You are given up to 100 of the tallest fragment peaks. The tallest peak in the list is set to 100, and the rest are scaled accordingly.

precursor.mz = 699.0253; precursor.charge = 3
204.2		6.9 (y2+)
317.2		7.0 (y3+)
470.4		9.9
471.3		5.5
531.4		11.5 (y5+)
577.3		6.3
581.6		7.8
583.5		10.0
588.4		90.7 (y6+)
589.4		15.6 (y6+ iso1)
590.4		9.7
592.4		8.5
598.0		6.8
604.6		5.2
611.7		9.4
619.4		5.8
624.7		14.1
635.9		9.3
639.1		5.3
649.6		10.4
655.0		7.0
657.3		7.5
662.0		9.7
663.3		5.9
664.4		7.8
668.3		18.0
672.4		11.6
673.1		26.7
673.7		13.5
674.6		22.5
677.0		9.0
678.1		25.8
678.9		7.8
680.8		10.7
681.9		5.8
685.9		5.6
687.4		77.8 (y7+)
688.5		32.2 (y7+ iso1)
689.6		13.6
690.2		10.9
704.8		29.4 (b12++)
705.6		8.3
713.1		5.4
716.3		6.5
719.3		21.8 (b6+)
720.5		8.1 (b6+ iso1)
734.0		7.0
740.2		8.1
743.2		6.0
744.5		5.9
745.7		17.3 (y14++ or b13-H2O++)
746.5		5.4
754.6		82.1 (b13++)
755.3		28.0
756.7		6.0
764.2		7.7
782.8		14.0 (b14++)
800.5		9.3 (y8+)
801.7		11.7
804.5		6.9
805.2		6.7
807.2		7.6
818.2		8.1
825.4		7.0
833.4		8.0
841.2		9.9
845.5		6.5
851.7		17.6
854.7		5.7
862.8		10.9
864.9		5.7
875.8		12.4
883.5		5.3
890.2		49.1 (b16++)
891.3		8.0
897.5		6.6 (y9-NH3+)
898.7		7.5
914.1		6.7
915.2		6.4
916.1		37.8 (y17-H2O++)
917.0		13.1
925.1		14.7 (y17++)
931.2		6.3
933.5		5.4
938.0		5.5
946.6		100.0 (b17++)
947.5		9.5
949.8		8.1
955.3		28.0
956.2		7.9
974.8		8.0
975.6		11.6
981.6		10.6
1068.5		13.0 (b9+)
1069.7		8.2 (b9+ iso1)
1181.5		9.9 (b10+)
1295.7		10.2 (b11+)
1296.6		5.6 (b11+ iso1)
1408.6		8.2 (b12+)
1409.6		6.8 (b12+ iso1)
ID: VFDDEIYN[+0.9840]ALNLVGDVLGK
Reliability: moderate, 75%
Other candidates: -
Precursor neutral mass: 2094.054 Da

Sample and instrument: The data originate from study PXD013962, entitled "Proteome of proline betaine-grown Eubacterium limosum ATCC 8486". Organism(s): Eubacterium limosum. Sample details: strain: ATCC 8486; material: cells; medium: defined medium with 50 mM proline betaine; treatment: growth substrate proline betaine. Digestion of the proteins employed trypsin. What were the spectra measured on? Orbitrap Fusion. Low-resolution MS/MS; allow 0.5 m/z on fragment masses.